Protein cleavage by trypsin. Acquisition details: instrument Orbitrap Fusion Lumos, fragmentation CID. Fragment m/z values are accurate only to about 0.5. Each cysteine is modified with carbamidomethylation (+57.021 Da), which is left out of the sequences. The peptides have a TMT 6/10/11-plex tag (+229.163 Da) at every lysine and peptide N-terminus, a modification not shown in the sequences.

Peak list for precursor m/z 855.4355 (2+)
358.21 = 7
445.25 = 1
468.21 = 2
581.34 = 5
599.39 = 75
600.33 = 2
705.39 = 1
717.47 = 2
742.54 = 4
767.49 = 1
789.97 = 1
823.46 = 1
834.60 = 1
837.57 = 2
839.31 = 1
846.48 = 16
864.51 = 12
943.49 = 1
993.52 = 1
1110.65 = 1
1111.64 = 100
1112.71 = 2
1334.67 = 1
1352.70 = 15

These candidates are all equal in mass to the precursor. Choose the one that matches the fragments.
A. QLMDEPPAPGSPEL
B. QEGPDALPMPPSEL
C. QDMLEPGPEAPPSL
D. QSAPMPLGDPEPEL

A: QLMDEPPAPGSPEL. Ion types: b and y; matched: 11 for A, 3 for B, 8 for C and 3 for D.

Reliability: 95%
Competing matches: LQMDEPPAPGSPEL 5%
Peak annotations (best match): y4 = 445.25, y6-H2O = 581.34, y6 = 599.39, y6 M+1 = 600.33, b4 = 717.47, y9 = 864.51, b6 = 943.49, b8 = 1111.64, b8 M+1 = 1112.71, y13 or b11 = 1352.70